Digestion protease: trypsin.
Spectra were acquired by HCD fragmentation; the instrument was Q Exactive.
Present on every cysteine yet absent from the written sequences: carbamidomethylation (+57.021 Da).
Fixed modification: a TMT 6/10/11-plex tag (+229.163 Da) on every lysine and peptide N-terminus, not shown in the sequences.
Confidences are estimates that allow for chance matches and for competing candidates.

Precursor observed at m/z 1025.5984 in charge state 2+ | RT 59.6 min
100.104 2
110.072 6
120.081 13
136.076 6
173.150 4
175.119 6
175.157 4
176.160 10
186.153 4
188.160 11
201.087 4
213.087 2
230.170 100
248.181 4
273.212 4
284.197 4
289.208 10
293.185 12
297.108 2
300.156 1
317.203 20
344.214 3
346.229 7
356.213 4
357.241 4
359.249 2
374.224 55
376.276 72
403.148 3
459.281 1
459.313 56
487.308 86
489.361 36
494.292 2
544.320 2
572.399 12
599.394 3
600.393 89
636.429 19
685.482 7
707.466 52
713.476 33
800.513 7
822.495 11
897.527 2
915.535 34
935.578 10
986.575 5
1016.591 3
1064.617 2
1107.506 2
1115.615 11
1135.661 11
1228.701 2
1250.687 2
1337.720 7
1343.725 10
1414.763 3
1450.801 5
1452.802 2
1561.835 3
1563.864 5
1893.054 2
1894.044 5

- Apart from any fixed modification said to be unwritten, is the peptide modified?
  Nope.

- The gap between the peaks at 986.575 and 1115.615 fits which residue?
  A gap of 129.040 fits glutamate (E), residue mass 129.043.

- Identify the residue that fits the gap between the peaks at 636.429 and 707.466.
  The peaks are 71.037 apart, matching alanine (A) with residue mass 71.037.

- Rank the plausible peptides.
  SGILISDAELDAFLK
Confidence in the match: confident, 99%
Alternative assignments: nothing close

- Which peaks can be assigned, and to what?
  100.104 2 none
110.072 6 none
120.081 13 imm. F
136.076 6 none
173.150 4 none
175.119 6 none
175.157 4 none
176.160 10 none
186.153 4 none
188.160 11 none
201.087 4 internal AE
213.087 2 none
230.170 100 whole tag
248.181 4 none
273.212 4 none
284.197 4 internal GIL
289.208 10 a1
293.185 12 none
297.108 2 none
300.156 1 internal LDA
317.203 20 b1
344.214 3 none
346.229 7 a2
356.213 4 b2-H2O
357.241 4 none
359.249 2 y1-NH3
374.224 55 b2
376.276 72 y1
403.148 3 internal SDAE
459.281 1 none
459.313 56 a3
487.308 86 b3
489.361 36 y2
494.292 2 none
544.320 2 none
572.399 12 a4
599.394 3 none
600.393 89 b4
636.429 19 y3
685.482 7 a5
707.466 52 y4
713.476 33 b5
800.513 7 b6
822.495 11 y5
897.527 2 b7-H2O
915.535 34 b7
935.578 10 y6
986.575 5 b8
1016.591 3 prec-H2O 2+
1064.617 2 y7
1107.506 2 none
1115.615 11 b9
1135.661 11 y8
1228.701 2 b10
1250.687 2 y9
1337.720 7 y10
1343.725 10 b11
1414.763 3 b12
1450.801 5 y11
1452.802 2 none
1561.835 3 b13
1563.864 5 none
1893.054 2 none
1894.044 5 none

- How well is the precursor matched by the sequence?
  The computed m/z is 1025.5955; the error is therefore +2.9 ppm.

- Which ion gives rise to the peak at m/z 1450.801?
  Ion y11 is the peak at m/z 1450.801: the last 11 residues (ISDAELDAFLK), charge 1+.